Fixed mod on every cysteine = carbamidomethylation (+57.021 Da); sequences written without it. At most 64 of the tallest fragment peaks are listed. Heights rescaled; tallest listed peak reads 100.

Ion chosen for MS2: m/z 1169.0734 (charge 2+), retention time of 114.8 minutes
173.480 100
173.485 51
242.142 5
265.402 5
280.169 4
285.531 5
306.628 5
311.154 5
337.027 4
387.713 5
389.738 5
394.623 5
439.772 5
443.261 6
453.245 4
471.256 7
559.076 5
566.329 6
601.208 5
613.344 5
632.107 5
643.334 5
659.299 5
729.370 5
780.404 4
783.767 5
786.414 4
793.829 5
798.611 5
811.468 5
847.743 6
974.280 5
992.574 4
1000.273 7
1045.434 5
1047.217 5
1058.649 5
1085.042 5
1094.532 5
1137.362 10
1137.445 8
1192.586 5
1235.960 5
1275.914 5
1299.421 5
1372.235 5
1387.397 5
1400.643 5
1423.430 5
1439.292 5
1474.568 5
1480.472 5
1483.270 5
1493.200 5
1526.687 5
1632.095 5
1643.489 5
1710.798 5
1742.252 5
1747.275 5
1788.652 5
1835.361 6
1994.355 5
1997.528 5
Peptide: LGGSGVLVQPMTYIFDEEPER
Estimated probability: 0.60
Could also be: other (0.40)
Observed mass: 2336.132 Da
Fragment ions:
mz,ion
443.261,a6
453.245,b6-H2O
471.256,b6
566.329,b7-H2O
659.299,y5
811.468,b9
1526.687,y12

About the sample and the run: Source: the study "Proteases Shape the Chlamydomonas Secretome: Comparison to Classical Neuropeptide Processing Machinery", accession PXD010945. Source species: Chlamydomonas reinhardtii. Experimental condition: material: soluble secretome of mating gametes; extract: SDS-PAGE gel slice, tryptic digest. Protease: trypsin. Fragmentation: HCD; instrument: Orbitrap Fusion.